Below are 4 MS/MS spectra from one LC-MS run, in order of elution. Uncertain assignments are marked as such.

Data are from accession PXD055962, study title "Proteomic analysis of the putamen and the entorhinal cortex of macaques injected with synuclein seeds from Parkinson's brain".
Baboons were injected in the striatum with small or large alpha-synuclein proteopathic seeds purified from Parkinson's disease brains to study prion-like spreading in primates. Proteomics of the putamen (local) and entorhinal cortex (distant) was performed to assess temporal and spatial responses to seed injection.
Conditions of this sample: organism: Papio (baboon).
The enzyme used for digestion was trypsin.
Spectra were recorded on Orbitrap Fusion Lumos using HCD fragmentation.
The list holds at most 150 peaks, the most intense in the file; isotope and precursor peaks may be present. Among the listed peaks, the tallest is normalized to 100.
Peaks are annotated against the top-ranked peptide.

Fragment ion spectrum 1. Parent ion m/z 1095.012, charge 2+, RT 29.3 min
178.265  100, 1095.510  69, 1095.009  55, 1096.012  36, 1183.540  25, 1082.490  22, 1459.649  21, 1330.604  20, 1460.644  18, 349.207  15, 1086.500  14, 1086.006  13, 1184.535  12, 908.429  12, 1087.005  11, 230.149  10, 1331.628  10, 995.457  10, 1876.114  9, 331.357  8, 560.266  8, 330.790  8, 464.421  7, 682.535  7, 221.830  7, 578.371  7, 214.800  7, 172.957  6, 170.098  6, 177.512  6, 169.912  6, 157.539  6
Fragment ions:
y3 349.207
y9 908.429
y10 995.457
y11 1082.490
y12 1183.540
y13 1330.604
y14 1459.649
b2 230.149
b5 560.266
p-18(2+) 1086.006
p(2+) 1095.009
p-18(2+) 13C 1086.500
p-18(2+) 13C2 1087.005
p(2+) 13C 1095.510
p(2+) 13C2 1096.012
y12 13C 1184.535
y14 13C 1460.644
Top hit: TKSENGLEFTSSGSANTETTK
Probability: 90%
Calculated mass: 2188.0131 Da
Cleavages seen: 9 of 20

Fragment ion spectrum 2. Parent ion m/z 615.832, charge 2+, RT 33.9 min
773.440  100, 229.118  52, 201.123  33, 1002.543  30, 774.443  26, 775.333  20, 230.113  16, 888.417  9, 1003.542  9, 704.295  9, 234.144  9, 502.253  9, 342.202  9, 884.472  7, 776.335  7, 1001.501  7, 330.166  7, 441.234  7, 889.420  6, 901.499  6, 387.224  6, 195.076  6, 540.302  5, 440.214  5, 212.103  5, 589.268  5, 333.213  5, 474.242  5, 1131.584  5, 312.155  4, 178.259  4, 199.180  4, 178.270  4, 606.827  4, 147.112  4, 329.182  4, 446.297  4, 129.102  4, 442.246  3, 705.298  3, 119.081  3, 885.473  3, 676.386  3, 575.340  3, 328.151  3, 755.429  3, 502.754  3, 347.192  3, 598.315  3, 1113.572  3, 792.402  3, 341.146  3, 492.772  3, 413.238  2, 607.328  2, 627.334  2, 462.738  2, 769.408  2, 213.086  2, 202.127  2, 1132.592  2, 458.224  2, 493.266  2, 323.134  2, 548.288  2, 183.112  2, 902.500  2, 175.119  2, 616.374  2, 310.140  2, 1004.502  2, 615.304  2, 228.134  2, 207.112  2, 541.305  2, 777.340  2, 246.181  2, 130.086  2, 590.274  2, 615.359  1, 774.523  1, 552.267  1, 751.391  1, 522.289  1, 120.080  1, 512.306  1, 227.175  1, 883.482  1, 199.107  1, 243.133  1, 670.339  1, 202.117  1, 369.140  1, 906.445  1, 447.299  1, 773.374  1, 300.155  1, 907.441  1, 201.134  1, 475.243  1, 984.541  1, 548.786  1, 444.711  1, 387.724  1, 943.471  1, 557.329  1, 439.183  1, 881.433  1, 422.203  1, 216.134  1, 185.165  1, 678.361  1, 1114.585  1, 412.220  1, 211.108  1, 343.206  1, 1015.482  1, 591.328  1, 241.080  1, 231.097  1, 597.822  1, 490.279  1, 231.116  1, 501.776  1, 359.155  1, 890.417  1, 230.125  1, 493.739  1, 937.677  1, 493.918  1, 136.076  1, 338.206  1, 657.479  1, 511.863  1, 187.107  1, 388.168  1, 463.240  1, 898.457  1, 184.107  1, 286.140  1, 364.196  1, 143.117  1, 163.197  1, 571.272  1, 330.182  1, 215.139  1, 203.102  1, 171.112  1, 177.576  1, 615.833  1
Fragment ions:
y1 147.112
y2 234.144
y3 333.213
y4 446.297
y5 575.340
y6 676.386
y7 773.440
y7(2+) 387.224
y8 901.499
y9 1002.543
y9(2+) 501.776
y10 1131.584
b2 229.118
b3 330.166
b4 458.224
b8 898.457
y1-18 129.102
y1-17 130.086
y2-18 216.134
y5-18 557.329
y7-18 755.429
y8-18 883.482
y8-17 884.472
y8-18(2+) 442.246
y9-18 984.541
y9-18(2+) 492.772
y9-17(2+) 493.266
y10-18 1113.572
b2-18 211.108
b3-18 312.155
b4-18 440.214
a2 201.123
p-18(2+) 606.827
p(2+) 615.833
int(PT-28) 171.112
int(VS) 187.107
int(PT) 199.107
int(TQ-28) 202.117
int(ET-28) 203.102
int(TQ-18) 212.103
int(ET-18) 213.086
int(EL-28) 215.139
int(TQ) 230.113
int(ET) 231.097
int(EL) 243.133
int(PTE-18) 310.140
int(PTE) 328.151
int(ETQ-18) 341.146
int(ELV) 342.202
int(ETQ) 359.155
int(PTEL) 441.234
int(PTELV) 540.302
int(PTELVS) 627.334
a2 13C 202.127
int(TQ) 13C 231.116
int(ELV) 13C 343.206
y7(2+) 13C 387.724
y4 13C 447.299
int(PTELV) 13C 541.305
p-18(2+) 13C 607.328
y7 13C 774.443
y8-17 13C 885.473
y8 13C 902.500
y9 13C 1003.542
y10-18 13C 1114.585
y10 13C 1132.592
Top hit: VETQPTELVSK
Probability: 99%
Calculated mass: 1229.6503 Da
Cleavages seen: 10 of 10

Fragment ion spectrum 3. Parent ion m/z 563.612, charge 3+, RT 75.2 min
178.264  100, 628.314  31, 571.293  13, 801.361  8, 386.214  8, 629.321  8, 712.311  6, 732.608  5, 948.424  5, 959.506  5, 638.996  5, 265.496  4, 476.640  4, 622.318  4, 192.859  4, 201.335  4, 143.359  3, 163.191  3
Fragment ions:
y4 386.214
y7 571.293
y8 628.314
y11 959.506
b8 801.361
b9 948.424
b7-18 712.311
y8 13C 629.321
Top hit: TAADELEAFLGGGAPGGR
Probability: 90%
Calculated mass: 1687.8166 Da
Cleavages seen: 6 of 17

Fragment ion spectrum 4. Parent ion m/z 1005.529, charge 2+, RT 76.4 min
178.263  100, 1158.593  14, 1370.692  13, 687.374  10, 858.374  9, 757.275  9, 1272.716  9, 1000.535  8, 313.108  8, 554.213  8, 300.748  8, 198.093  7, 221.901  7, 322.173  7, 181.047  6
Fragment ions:
y7 687.374
y10 1000.535
y12 1158.593
Top hit: FLEFTTLSAAELPASSAVR
Probability: 60%